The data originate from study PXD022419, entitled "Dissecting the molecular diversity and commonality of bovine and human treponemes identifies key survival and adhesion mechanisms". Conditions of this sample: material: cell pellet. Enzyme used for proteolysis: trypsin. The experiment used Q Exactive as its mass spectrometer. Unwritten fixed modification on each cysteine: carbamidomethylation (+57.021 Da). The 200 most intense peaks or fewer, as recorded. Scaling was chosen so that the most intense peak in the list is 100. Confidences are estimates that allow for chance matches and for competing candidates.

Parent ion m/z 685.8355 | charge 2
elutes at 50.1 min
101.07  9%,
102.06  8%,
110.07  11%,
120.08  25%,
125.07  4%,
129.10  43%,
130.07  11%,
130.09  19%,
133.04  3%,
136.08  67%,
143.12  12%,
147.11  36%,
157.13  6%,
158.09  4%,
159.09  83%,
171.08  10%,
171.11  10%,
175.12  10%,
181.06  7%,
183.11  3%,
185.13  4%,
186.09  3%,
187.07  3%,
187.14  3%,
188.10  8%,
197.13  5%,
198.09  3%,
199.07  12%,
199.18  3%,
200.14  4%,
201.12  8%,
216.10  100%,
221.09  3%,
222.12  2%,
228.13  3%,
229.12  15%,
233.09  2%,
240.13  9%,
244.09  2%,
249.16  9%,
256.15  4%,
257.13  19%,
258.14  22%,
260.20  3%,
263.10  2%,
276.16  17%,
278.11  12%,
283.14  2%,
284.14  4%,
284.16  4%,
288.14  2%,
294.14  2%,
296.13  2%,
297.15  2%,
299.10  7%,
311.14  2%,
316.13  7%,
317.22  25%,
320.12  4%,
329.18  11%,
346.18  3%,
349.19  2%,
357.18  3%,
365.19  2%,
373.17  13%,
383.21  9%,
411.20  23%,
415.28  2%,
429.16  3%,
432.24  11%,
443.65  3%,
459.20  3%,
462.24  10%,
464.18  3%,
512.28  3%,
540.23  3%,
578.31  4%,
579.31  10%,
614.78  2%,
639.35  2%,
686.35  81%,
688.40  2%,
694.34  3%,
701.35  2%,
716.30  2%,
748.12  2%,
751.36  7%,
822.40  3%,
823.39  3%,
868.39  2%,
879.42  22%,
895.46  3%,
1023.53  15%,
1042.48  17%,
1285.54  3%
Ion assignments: 147.11 y1 +K, 260.20 y2 +I, 317.22 y3 +G, 432.24 y4 +D, 579.31 y5 +F, 694.34 y6 +D, 751.36 y7 +G, 822.40 y8 +A, 879.42 y9 +G, 1042.48 y10 +Y, 216.10 b2 +TN, 329.18 b3 +L, 129.10 y1-H2O, 130.09 y1-NH3, 198.09 b2-H2O, 199.07 b2-NH3, 188.10 a2, 143.12 int. GI-CO, 171.11 int. GI, 186.09 int. GAG, 200.14 int. NL-CO, 221.09 int. YG, 228.13 int. NL, 244.09 int. AGD, 263.10 int. DF, 320.12 int. GDF, 120.08 imm(F), 136.08 imm(Y)
Potential peptides:
- TNLYGAGDFDGIK (prob. 99%)
Modified residues: none
Formula: C61H91N15O21
Calculated monoisotopic mass: 1369.6514 Da
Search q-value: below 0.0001
Source protein: Carbamoyltransferase YgeW (HMPREF9195_00459, A0AA87TH88)
Position in protein: 283-295
Neutral mass: 1369.656 Da
Residues whose order the peaks leave open: T1-N2